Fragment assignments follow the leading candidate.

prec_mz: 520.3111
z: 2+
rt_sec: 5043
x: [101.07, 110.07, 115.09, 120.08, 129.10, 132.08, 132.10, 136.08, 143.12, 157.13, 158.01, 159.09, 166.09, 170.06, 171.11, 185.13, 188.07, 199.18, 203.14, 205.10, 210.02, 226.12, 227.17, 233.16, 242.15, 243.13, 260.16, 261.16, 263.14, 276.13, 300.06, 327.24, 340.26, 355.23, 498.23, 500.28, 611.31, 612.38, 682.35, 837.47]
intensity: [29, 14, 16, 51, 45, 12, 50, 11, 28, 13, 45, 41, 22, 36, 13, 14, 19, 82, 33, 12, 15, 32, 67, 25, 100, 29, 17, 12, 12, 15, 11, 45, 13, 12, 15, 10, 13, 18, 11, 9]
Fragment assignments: 132.10 (y1), 203.14 (y2), 227.17 (b2), 340.26 (b3), 185.13 (y2-H2O), 611.31 (y7-H2O), 682.35 (y8-H2O), 199.18 (a2), 101.07 (imm Q)
Proposed sequence: IILASGGPQAL
How sure: secure, 99%
Competing matches: n/a
Modifications: none | Monoisotopic mass: 1038.6073 Da | Explained intensity: 29% | Bonds covered: 4 of 10 | Species: Homo sapiens | Precursor neutral mass: 1038.608 Da | Order not fixed by the main ion series: A4-Q9

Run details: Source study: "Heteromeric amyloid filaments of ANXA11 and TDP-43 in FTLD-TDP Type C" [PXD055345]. Sample organism: Homo sapiens. Recorded for this sample: material: prefrontal cortex, sarkosyl-insoluble filament extract; clinical group: FTLD-TDP type C; extract: sarkosyl-insoluble, chymotrypsin digest; fraction: 4. Enzymatic digestion was performed using chymotrypsin. Run on Q Exactive Plus, fragmented with HCD.